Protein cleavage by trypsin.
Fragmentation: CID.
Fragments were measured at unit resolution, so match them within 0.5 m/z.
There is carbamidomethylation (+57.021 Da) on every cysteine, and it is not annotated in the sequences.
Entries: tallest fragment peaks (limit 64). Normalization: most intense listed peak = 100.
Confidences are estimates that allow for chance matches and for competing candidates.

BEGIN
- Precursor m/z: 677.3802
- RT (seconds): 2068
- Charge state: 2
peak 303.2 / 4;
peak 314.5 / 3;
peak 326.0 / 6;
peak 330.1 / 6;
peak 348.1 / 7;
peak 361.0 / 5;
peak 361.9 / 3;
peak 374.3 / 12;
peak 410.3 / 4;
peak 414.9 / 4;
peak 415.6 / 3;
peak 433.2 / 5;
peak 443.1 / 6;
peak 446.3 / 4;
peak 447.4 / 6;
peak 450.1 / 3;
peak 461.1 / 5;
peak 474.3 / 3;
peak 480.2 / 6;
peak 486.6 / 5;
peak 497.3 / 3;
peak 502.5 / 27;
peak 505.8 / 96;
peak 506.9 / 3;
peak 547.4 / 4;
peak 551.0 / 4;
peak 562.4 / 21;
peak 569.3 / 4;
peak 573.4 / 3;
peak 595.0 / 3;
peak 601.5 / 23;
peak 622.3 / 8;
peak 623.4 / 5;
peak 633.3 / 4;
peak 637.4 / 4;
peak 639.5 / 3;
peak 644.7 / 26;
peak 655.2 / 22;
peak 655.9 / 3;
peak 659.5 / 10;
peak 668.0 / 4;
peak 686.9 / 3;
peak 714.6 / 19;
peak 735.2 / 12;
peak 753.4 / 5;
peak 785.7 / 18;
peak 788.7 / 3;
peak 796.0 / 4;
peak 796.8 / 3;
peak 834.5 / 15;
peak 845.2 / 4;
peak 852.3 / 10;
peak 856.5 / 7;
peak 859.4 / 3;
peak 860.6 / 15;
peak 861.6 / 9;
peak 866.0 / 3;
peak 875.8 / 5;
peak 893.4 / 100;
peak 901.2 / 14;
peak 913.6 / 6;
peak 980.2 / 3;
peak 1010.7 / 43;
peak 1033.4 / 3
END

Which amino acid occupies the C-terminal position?
Arginine, i.e. R.

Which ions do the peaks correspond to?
{"y2": 303.2, "y3": 374.3, "b5-H2O": 480.2, "y4": 502.5, "y10²⁺": 505.8, "y11²⁺": 562.4, "b6": 569.3, "y5": 601.5, "b7-H2O": 622.3, "y6": 714.6, "b8": 753.4, "y7": 785.7, "b9-H2O": 834.5, "y9": 913.6, "y10": 1010.7}

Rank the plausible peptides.
- ETLPGAALVQAQR (0.99)

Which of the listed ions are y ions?
y2, y3, y4, y5, y6, y7, y9, y10 and y11.

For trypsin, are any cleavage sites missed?
No, none.